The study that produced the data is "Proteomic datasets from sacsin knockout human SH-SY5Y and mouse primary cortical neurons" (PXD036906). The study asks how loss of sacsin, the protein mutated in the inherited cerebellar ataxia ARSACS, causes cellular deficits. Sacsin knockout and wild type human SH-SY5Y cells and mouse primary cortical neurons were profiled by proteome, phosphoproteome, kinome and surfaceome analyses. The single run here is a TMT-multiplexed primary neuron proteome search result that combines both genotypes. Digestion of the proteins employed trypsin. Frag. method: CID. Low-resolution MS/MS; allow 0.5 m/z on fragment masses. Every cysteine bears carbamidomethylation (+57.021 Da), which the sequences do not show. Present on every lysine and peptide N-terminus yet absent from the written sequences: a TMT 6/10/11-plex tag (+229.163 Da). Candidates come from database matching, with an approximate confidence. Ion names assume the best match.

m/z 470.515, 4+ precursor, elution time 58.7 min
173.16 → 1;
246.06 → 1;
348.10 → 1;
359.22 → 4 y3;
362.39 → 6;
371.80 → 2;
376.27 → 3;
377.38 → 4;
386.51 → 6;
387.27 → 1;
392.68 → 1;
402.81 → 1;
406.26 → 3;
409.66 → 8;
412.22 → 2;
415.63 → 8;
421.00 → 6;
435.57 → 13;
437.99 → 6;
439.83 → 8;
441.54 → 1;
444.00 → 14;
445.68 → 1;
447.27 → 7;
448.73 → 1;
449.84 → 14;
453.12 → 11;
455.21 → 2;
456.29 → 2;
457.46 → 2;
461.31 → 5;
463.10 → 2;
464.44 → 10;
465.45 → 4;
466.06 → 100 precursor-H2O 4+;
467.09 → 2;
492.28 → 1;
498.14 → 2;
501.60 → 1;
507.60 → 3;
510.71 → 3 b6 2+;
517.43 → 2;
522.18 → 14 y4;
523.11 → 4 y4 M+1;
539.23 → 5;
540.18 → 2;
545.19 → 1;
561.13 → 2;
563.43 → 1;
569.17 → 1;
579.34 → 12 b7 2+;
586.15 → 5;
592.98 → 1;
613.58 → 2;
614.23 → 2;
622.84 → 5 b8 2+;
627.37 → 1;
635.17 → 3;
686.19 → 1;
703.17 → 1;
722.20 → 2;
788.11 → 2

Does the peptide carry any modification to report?
None to report.

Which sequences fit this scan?
  RYQEITHSIYLAR (confident, 98%)

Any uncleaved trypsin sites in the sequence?
1; cleavage was missed after R1.